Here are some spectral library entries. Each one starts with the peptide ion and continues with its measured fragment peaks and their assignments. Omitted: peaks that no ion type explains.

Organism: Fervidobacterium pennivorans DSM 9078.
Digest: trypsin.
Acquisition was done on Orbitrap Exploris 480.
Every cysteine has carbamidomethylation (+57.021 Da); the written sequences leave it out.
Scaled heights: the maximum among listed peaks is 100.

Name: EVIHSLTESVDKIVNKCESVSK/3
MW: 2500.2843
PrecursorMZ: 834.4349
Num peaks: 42
129.102 100 y1-H2O
130.086 9 y1-NH3
147.112 21 y1
201.123 30 a2
216.133 6 y2-H2O
225.098 9 int. HS
229.118 32 b2
234.145 29 y2
244.130 15 int. DK
251.151 12 int. IH
420.245 10 y4
451.266 9 a4
479.260 19 b4
548.283 9 b10^2
566.294 9 b5
582.308 6 y10^2
646.357 11 y11^2
661.363 9 b6-H2O
709.316 13 y6
717.381 6 b13-H2O^2
720.702 27 y19^3
726.393 9 b13^2
758.399 11 y20^3
796.921 8 y14^2
828.437 33 prec-H2O^3
837.419 11 y7
909.468 6 b8
911.962 14 y16^2
951.456 29 y8
968.509 16 y17^2
978.496 7 b9-H2O
996.497 8 b9
1003.517 9 y18-NH3^2
1012.022 51 y18^2
1050.524 37 y9
1077.551 10 b10-H2O
1080.556 27 y19^2
1137.094 9 y20^2
1163.605 18 y10
1192.588 8 b11-H2O
1210.599 17 b11
1291.696 6 y11
Confidence: 99%

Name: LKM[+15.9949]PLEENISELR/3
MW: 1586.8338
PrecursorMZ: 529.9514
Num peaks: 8
175.119 37 y1
242.186 17 b2
288.203 38 y2
417.245 16 y3
504.277 100 y4
617.365 27 y5
731.408 20 y6
907.486 12 b8-CH4SO
Confidence: 99%

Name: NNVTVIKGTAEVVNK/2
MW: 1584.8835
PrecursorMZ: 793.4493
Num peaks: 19
129.102 46 y1-H2O
130.086 13 y1-NH3
147.113 28 y1
212.066 14 b2-NH3
229.093 100 b2
244.128 15 y2-NH3
261.156 62 y2
328.161 43 b3
360.227 17 y3
411.199 27 b4-H2O
429.210 18 b4
459.298 16 y4
510.265 31 b5-H2O
629.876 16 y12^2
817.445 39 y8
945.541 38 y9
1058.623 36 y10
1157.687 15 y11
1258.734 38 y12
Confidence: 99%

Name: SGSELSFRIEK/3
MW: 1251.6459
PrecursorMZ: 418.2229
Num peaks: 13
120.081 100 F immonium
127.050 4 b2-H2O
129.102 23 y1-H2O
130.086 9 y1-NH3
145.061 21 b2
147.112 15 y1
390.225 6 y6^2
446.769 8 y7^2
502.286 8 y8-H2O^2
583.317 4 y10^2
692.404 6 y5
779.442 25 y6
892.522 14 y7
Confidence: 99%